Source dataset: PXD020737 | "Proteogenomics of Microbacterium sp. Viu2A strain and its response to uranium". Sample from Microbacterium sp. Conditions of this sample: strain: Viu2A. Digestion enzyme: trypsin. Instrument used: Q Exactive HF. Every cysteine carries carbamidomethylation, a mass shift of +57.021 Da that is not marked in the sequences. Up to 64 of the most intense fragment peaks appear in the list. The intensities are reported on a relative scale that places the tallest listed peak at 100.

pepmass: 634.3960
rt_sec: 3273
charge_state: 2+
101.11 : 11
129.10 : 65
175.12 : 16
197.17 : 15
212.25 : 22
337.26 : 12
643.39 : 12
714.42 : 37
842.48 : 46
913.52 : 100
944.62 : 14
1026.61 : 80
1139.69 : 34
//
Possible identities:
1. KLIAQAAQGVLR: confident
Chemical formula: C56H102N18O15
Mass error: +0.2 ppm
Explained intensity: 75%
Cleavages seen: 7 of 11
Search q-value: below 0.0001
Source protein: NAD-dependent succinate-semialdehyde dehydrogenase (NMQ05_14295, A0ACD4B3R4)
Observed mass: 1266.777 Da
Residues whose order the peaks leave open: A7-L11
Explained peaks: y9 = 913.52; y10 = 1026.61; y8 = 842.48; y7 = 714.42; y11 = 1139.69; y1 = 175.12; b3-H2O = 337.26; y6 = 643.39; a1 = 101.11